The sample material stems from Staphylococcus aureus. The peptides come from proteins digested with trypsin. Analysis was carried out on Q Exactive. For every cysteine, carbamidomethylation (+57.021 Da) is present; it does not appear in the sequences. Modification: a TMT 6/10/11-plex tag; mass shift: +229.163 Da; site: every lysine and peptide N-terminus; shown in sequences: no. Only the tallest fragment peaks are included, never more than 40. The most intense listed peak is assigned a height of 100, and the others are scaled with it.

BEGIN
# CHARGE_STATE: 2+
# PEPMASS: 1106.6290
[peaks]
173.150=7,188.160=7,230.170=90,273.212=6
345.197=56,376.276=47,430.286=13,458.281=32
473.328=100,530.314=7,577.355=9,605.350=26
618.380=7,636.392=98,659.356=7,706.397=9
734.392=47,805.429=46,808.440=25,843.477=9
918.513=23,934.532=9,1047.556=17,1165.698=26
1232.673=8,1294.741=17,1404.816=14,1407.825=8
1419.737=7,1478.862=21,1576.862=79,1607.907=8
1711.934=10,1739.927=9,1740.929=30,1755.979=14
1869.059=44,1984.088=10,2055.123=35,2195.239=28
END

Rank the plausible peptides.
1. DLFEAIEKGDYPK 99%

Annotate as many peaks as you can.
473.328  y2
636.392  y3
230.170  tag ion
1576.862  b10
345.197  b1
734.392  b4
376.276  y1
805.429  b5
458.281  b2
605.350  b3
1165.698  y6
808.440  y5
918.513  b6
1478.862  y9
1047.556  b7
1294.741  y7
1404.816  b8
430.286  a2
1711.934  a11
577.355  a3
706.397  a4
934.532  y12(2+)
1739.927  b11
1407.825  y8
1607.907  y10
659.356  EKGD internal
530.314  KGD internal
618.380  y3-H2O

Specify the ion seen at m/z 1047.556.
m/z 1047.556 is b7: the first 7 residues (DLFEAIE), charge 1+.